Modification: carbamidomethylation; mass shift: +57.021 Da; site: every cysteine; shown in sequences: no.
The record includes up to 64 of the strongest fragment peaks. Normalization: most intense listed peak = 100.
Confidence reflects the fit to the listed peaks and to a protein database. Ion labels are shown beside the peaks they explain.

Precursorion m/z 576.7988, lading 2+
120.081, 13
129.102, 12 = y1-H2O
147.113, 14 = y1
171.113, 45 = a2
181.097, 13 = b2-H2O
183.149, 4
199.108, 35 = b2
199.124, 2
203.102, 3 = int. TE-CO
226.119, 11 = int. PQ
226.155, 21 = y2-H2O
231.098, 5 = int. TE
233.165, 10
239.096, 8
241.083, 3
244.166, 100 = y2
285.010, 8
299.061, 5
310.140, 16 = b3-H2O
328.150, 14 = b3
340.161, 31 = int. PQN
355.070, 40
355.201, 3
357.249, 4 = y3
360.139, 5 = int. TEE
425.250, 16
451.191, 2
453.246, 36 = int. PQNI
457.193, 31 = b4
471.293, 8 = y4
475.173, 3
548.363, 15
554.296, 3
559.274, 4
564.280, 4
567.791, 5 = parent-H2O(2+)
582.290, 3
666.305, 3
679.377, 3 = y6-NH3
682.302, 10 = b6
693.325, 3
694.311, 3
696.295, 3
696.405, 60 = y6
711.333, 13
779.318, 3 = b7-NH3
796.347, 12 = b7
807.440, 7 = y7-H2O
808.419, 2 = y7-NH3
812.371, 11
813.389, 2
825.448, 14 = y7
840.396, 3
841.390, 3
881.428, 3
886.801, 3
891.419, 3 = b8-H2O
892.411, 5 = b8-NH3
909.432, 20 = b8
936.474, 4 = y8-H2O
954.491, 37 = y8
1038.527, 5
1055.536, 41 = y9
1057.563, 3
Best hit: PTEEPQNIPK - secure, 99%
Mods: none
Elemental formula: C50H81N13O18
Share of listed intensity explained: 75%
Bond coverage: 8 of 9
Protein's organism: Homo sapiens
Observed mass: 1151.583 Da
Residues whose order the peaks leave open: P5-Q6

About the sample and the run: The sample derives from Homo sapiens. For these spectra the fragmentation method was HCD.